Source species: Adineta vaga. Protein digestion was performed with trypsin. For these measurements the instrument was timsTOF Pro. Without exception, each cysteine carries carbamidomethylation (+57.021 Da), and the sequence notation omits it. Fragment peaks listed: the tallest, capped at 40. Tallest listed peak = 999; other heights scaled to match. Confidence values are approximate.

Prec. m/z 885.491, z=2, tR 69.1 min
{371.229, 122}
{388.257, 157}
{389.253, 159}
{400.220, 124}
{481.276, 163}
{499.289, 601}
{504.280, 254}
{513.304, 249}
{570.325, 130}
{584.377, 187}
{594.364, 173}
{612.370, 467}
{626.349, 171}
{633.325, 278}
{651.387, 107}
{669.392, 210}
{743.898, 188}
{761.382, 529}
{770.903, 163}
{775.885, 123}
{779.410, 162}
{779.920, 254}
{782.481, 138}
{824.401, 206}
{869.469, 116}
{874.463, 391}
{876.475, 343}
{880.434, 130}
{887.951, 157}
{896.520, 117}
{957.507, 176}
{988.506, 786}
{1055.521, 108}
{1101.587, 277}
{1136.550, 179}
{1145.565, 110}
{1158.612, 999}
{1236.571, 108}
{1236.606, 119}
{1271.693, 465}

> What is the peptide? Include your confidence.
LVASQLGLNLQEDTLR
Posterior probability: 0.99
Competing matches: none

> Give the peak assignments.
389.253,y3
504.280,y4
633.325,y5
761.382,y6
874.463,y7
988.506,y8
1101.587,y9
1158.612,y10
1271.693,y11
743.898,y13^2+
779.410,y14^2+
371.229,b4
499.289,b5
612.370,b6
669.392,b7
782.481,b8
896.520,b9
770.903,y14-NH3^2+
481.276,b5-H2O
594.364,b6-H2O
651.387,b7-H2O
584.377,a6
876.475,prec-H2O^2+
400.220,int ASQL

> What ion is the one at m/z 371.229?
m/z 371.229 corresponds to b4, i.e. the first 4 residues (LVAS), charge 1+.

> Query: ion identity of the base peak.
m/z 1158.612 corresponds to y10, i.e. the last 10 residues (GLNLQEDTLR), charge 1+.

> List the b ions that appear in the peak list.
b4, b5, b6, b7, b8 and b9.